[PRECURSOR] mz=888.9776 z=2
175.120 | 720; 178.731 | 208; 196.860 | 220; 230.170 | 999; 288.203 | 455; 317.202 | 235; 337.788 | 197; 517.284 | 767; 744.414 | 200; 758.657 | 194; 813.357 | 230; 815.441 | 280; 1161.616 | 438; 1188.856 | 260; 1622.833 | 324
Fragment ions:
y1 175.12
y2 288.20
y11 1161.62
b1 317.20
b3 517.28
b6 744.41
b7 815.44
cleaved tag 230.17
Likeliest peptide: [TMT6plex]-SAEVGAAETTLTELR
Est. probability: 99%
Modifications: a TMT 6/10/11-plex tag on the N-terminus
Molecular formula: C72[13C]4H130N19[15N]O28
Monoisotopic mass: 1775.9468 Da
Mass error: -3.5 ppm
Intensity explained: 71%
Protein: Keratin, type I cytoskeletal 18 (KRT18, P05783)
Observed mass: 1775.941 Da
Specificity: one end was not made by the enzyme

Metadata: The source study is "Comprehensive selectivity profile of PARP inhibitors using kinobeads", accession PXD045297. The material is from Homo sapiens. Sample conditions: material: lysate mix of HEK293, K-562, HepG2 cells and placenta; method: kinobeads pull-down, TMT labelled. Cleavage enzyme: trypsin.